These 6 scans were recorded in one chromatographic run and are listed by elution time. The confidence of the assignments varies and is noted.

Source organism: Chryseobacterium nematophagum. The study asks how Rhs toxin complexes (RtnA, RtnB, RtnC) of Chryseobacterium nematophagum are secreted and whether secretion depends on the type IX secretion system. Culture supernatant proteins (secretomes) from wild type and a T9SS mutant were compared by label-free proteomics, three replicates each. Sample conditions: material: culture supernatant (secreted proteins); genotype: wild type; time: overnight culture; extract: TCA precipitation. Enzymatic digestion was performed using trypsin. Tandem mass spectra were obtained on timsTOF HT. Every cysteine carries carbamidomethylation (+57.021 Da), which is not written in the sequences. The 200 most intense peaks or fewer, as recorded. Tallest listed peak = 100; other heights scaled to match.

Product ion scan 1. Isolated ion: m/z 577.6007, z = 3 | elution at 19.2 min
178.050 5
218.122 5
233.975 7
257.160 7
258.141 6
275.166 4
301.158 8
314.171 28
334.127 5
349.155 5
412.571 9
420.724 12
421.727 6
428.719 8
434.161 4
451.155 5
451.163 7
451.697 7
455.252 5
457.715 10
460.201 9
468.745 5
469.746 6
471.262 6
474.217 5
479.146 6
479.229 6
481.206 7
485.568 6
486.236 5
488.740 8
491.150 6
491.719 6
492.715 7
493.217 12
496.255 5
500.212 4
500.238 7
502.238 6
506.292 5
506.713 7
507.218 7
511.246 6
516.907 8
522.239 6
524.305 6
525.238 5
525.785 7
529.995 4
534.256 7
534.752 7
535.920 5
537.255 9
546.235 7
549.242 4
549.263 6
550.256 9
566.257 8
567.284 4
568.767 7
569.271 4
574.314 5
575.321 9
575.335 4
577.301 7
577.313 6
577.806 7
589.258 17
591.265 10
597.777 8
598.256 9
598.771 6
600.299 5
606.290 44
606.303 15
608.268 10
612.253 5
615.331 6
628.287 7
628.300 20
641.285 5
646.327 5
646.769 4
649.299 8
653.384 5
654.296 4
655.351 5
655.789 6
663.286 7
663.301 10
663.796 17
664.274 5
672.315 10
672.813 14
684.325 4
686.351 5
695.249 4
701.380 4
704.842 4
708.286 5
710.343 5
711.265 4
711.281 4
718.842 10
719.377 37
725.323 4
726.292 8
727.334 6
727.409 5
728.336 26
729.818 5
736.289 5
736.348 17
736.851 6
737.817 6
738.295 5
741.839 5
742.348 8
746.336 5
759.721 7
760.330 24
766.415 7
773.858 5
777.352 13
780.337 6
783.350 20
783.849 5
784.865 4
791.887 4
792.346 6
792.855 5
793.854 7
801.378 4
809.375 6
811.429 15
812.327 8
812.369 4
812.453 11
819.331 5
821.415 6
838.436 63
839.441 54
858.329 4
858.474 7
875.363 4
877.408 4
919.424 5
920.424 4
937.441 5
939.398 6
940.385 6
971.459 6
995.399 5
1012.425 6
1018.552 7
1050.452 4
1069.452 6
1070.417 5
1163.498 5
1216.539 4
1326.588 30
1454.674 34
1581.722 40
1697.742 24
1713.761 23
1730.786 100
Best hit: MQQKEDDHLAQ(deam)MQK, probability 0.85; else MQQKEDDHLAQMQ(deam)K, probability 0.10
Bonds covered: 10 of 13
Neutral mass: 1729.780 Da
Peak identities for the first candidate: {"257.160": "y2-H2O", "258.141": "y2-NH3", "275.166": "y2", "314.171": "internal LAQ(deam)", "428.719": "y7++", "481.206": "internal DDHL", "486.236": "y8++", "506.713": "b8++", "507.218": "b8++ 13C", "589.258": "y5-NH3", "598.771": "b10++", "606.290": "y5", "608.268": "y10++", "654.296": "b11-H2O++", "663.286": "b11++", "663.301": "y11-H2O++", "663.796": "y11-NH3++", "672.315": "y11++", "672.813": "y11++ 13C", "719.377": "y6", "727.334": "y12-H2O++", "736.348": "y12++", "736.851": "y12++ 13C", "760.330": "b6", "858.329": "b7-NH3", "875.363": "b7", "971.459": "y8", "995.399": "b8-NH3", "1012.425": "b8", "1069.452": "y9-NH3", "1326.588": "y11-NH3", "1454.674": "y12-NH3", "1581.722": "y13-H2O", "1730.786": "prec"}

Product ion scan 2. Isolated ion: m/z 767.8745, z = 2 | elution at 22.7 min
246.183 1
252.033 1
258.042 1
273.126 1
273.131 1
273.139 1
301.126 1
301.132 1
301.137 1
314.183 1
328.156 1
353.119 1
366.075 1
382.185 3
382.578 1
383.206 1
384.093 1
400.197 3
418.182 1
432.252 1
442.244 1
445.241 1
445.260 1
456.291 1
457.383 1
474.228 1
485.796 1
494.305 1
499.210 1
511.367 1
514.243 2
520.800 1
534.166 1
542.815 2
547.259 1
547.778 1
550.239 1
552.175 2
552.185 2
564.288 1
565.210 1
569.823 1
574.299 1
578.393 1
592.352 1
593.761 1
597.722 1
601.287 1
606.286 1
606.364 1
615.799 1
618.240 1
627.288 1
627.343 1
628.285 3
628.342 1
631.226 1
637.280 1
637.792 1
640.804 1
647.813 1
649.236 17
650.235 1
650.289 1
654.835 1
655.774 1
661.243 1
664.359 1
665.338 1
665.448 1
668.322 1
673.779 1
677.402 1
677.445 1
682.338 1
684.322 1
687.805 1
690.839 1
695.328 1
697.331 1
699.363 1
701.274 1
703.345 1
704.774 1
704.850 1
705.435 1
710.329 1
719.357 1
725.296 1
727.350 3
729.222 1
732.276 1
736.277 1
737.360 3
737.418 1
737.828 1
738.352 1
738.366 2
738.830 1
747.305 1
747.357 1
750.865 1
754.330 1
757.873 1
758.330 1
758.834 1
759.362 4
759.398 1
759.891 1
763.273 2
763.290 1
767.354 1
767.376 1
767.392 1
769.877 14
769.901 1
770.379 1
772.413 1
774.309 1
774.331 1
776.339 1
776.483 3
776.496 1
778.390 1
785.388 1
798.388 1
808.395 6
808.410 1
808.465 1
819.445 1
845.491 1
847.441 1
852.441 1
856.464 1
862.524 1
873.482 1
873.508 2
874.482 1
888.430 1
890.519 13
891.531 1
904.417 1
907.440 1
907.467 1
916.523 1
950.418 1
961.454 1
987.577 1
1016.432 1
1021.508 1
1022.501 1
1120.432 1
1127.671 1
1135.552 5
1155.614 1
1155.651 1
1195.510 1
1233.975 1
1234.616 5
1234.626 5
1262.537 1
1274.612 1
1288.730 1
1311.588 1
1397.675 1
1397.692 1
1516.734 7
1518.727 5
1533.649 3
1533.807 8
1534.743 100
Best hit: HYVNNVAYQN(deam)GVR, probability 0.70; else HYVNNVAYQ(deam)NGVR, probability 0.25
Neutral mass: 1533.734 Da
Peak identities for the first candidate: {"273.139": "a2", "301.132": "b2", "314.183": "y3-NH3", "382.185": "b3-H2O", "400.197": "b3", "514.243": "b4", "574.299": "y5", "593.761": "b10-H2O++", "628.285": "b5", "690.839": "y12-NH3++", "699.363": "a6", "710.329": "b6-NH3", "727.350": "b6", "737.360": "y6", "759.362": "prec-NH3++", "798.388": "b7", "808.395": "y7", "907.467": "y8", "961.454": "b8", "1021.508": "y9", "1135.552": "y10", "1234.616": "y11", "1397.692": "y12", "1534.743": "prec"}

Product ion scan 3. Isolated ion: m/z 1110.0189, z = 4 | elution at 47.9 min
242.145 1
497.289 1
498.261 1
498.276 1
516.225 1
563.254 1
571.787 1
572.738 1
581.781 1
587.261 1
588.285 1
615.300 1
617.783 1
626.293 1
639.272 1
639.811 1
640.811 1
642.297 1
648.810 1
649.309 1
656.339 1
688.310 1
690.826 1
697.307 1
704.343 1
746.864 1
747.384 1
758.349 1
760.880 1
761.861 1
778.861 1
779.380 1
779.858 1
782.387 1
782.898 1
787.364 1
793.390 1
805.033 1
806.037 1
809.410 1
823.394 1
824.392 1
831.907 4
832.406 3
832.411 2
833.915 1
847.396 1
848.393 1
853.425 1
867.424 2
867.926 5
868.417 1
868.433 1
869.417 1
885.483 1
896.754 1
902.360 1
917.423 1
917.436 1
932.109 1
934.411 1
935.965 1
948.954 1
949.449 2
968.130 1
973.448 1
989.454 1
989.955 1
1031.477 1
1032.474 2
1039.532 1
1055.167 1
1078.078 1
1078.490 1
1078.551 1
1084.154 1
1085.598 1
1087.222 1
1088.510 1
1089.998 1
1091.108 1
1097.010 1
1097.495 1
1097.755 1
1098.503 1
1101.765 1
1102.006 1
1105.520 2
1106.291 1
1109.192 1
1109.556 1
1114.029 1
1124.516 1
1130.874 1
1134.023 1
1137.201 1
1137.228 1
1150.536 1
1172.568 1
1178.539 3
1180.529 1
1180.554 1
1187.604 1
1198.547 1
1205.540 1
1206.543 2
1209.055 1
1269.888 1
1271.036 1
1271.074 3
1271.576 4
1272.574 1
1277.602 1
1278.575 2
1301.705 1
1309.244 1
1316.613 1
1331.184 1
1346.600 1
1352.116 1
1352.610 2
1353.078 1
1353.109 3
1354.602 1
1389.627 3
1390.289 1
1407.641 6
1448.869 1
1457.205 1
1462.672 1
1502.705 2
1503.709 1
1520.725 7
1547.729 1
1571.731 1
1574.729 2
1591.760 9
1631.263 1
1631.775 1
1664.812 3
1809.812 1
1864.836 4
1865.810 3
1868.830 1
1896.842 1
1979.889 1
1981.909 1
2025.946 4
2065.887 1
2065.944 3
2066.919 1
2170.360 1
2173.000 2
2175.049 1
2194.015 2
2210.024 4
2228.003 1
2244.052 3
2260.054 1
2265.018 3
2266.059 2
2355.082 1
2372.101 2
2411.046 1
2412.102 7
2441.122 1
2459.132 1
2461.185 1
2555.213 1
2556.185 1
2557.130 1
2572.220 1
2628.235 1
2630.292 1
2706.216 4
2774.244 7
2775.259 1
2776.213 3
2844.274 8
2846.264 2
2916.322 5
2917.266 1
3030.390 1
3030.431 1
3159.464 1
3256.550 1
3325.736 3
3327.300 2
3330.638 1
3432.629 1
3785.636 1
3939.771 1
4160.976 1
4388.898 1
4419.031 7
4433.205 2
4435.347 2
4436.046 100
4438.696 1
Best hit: RPNGYNQSNFTQIAAAYEFAQSIGDYSTNSPNHHGTPPQ(deam)R, probability 0.35; else RPNGYNQSNFTQIAAAYEFAQSIGDYSTNSPN(deam)HHGTPPQR, probability 0.25; else RPNGYNQSNFTQIAAAYEFAQSIGDYSTN(deam)SPNHHGTPPQR, probability 0.20; else another sequence or form, probability 0.20
Neutral mass: 4436.046 Da
Peak identities for the first candidate: {"498.261": "y4", "588.285": "b5", "656.339": "y6", "760.880": "b13++", "787.364": "b14-H2O++", "793.390": "y7", "823.394": "b15-NH3++", "831.907": "b15++", "832.406": "b15++ 13C", "832.411": "b15++ 13C", "847.396": "y15++", "867.424": "b16++", "917.423": "b8", "948.954": "b17++", "949.449": "y26+++", "989.955": "y18++", "1031.477": "b9", "1078.490": "b19-NH3++", "1088.510": "y20-H2O++", "1097.495": "y20++", "1105.520": "prec-H2O++++", "1114.029": "b20-NH3++", "1124.516": "y10-NH3", "1150.536": "a10", "1178.539": "b10", "1206.543": "y22++", "1271.074": "y23++", "1271.576": "y23++ 13C", "1277.602": "b23-H2O++", "1352.610": "y24++", "1353.109": "y24++ 13C", "1389.627": "b12-H2O", "1407.641": "b12", "1502.705": "b13-H2O", "1503.709": "b13-H2O 13C", "1520.725": "b13", "1574.729": "b14-NH3", "1591.760": "b14", "1865.810": "y17", "2025.946": "b18", "2065.944": "y19", "2173.000": "b19", "2194.015": "y20", "2244.052": "b20", "2265.018": "y21", "2355.082": "b21-NH3", "2372.101": "b21", "2412.102": "y22", "2441.122": "b22-H2O", "2459.132": "b22", "2555.213": "b23-NH3", "2572.220": "b23", "2846.264": "y26", "2917.266": "y27", "3030.390": "y28", "3939.771": "b36"}

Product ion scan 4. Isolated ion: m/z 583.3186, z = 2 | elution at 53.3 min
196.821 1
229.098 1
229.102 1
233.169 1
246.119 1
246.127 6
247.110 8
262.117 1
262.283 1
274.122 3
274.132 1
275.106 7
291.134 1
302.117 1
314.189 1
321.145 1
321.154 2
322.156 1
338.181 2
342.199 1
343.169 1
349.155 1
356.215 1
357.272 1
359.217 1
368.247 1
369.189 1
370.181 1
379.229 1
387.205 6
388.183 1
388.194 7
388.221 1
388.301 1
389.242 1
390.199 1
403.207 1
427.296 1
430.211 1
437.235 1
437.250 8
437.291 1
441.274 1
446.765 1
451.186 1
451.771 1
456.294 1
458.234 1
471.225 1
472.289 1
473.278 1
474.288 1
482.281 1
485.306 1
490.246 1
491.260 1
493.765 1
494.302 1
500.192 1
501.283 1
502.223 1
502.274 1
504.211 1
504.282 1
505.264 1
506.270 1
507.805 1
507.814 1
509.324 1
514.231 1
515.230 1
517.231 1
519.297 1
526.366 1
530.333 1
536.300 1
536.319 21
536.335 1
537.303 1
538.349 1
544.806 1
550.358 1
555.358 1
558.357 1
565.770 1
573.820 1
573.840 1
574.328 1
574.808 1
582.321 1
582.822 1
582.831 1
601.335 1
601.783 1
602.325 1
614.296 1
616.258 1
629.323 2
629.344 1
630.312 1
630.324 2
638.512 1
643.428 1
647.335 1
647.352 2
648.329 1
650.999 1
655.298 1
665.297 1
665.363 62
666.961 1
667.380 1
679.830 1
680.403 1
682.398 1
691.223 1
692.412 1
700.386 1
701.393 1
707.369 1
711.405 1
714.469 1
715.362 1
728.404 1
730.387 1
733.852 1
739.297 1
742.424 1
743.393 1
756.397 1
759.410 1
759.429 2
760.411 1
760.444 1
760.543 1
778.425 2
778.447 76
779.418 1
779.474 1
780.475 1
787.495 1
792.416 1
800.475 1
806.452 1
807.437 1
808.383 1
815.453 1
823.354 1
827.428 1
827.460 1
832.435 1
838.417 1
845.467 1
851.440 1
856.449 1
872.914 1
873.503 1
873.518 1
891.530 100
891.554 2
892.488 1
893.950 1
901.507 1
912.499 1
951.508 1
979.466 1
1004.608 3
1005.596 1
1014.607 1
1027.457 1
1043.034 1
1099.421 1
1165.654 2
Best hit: unassigned
Neutral mass: 1164.623 Da

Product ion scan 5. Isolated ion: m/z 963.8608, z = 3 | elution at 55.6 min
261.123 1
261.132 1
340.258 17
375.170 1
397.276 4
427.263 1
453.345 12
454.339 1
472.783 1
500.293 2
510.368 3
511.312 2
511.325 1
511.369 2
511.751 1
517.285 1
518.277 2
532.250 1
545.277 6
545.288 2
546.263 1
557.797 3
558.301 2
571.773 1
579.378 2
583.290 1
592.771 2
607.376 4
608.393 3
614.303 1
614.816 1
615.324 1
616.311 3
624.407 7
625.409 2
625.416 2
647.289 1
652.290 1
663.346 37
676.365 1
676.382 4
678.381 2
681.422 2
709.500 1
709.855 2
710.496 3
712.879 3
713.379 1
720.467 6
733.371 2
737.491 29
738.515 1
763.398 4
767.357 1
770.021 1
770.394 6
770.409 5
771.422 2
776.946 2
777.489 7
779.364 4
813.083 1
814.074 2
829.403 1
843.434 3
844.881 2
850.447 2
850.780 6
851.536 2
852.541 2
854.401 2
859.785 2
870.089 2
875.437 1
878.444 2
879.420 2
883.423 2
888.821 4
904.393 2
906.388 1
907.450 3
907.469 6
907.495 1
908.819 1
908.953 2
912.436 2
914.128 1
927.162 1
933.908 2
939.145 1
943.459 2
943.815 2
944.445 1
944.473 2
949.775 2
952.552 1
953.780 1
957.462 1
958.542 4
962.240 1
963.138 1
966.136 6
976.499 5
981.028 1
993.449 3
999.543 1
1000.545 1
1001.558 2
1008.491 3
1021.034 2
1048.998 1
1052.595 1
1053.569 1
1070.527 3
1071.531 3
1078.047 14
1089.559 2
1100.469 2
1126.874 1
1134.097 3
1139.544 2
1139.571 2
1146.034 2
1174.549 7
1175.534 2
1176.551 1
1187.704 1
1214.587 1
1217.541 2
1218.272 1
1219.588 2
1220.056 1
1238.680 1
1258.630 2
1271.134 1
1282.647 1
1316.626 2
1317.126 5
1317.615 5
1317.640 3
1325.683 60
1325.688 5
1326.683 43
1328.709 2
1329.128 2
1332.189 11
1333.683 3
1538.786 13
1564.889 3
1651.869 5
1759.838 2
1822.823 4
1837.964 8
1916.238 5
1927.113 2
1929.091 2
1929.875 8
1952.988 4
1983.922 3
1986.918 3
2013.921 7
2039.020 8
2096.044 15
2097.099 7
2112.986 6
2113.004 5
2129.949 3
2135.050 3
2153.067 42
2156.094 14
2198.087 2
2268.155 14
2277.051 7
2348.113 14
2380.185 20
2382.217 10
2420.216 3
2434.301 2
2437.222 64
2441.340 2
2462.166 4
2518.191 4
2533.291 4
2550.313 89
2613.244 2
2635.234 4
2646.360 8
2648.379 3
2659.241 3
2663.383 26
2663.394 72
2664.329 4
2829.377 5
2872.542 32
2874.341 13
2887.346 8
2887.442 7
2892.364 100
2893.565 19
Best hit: IIILGNLGGSNWINVPNN(deam)GRVEVGPTGK, probability 0.55; else another sequence or form, probability 0.45
Neutral mass: 2888.561 Da
Peak identities: {"340.258": "b3", "453.345": "b4", "510.368": "b5", "557.797": "y11++", "558.301": "y11++ 13C", "607.376": "b6-NH3", "614.816": "y12++", "624.407": "b6", "625.409": "b6 13C", "625.416": "b6 13C", "663.346": "y13++", "709.500": "a7", "712.879": "y14++", "713.379": "y14++ 13C", "720.467": "b7-NH3", "737.491": "b7", "777.489": "b8-NH3", "851.536": "b9", "852.541": "b9 13C", "976.499": "y18++", "999.543": "y10", "1000.545": "y10 13C", "1052.595": "b11", "1238.680": "b12", "1325.683": "y13", "1326.683": "y13 13C", "1332.189": "y26++", "1538.786": "y15", "1564.889": "b15", "1651.869": "y16", "1837.964": "y17", "2039.020": "y19", "2096.044": "y20", "2135.050": "y21-H2O", "2153.067": "y21", "2380.185": "y23", "2420.216": "y24-NH3", "2437.222": "y24", "2533.291": "y25-NH3", "2550.313": "y25", "2646.360": "y26-NH3", "2663.394": "y26"}

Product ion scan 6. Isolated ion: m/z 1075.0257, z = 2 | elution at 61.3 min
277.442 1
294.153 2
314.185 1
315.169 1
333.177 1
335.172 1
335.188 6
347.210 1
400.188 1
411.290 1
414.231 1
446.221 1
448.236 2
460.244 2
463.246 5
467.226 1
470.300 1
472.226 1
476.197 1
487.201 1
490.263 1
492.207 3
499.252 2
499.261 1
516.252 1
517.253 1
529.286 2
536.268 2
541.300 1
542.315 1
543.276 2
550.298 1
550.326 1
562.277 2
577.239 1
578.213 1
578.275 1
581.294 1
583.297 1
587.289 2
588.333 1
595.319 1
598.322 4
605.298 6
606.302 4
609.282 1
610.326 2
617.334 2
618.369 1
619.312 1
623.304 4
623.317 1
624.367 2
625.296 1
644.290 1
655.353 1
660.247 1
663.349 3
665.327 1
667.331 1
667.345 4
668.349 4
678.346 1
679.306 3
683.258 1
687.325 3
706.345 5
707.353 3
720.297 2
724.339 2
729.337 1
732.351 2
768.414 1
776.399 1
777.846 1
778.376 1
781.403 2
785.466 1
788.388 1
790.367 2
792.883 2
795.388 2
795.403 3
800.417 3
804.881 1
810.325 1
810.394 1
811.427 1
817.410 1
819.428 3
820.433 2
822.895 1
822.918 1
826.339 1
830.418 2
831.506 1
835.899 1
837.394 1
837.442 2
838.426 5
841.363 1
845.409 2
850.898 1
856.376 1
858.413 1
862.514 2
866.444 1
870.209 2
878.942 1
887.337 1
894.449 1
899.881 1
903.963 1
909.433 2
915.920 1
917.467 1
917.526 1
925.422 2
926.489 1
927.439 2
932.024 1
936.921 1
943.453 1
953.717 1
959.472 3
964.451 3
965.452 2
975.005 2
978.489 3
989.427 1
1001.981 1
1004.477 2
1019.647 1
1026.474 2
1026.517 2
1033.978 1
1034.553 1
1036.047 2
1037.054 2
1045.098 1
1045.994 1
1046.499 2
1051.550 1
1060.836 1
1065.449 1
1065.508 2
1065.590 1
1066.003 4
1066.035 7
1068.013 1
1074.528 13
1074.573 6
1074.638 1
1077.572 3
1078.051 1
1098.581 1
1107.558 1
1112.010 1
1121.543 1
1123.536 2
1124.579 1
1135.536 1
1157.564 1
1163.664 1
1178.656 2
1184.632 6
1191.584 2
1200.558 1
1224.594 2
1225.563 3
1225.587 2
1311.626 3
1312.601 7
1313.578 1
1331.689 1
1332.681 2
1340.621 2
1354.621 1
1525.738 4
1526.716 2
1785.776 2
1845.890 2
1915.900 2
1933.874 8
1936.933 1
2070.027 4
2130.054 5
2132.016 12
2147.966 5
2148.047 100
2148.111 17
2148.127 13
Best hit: LTSGTYTLSAQTEQ(deam)GFQSTK, probability 0.75; else LTSGTYTLSAQTEQGFQSTK isolated at M+1, probability 0.05; else another sequence or form, probability 0.20
Neutral mass: 2148.037 Da
Peak identities for the first candidate: {"335.188": "y3", "446.221": "y4-NH3", "460.244": "b5", "463.246": "y4", "605.298": "b6-H2O", "606.302": "b6-H2O 13C", "610.326": "y5", "623.304": "b6", "667.345": "y6", "706.345": "b7-H2O", "707.353": "b7-H2O 13C", "724.339": "b7", "778.376": "y7-H2O", "819.428": "b8-H2O", "820.433": "b8-H2O 13C", "837.442": "b8", "845.409": "y15++", "915.920": "y17-NH3++", "925.422": "y8", "1026.474": "y9", "1066.003": "prec-H2O++", "1224.594": "b12", "1225.563": "y11", "1225.587": "b12 13C", "1312.601": "y12", "1526.716": "y14"}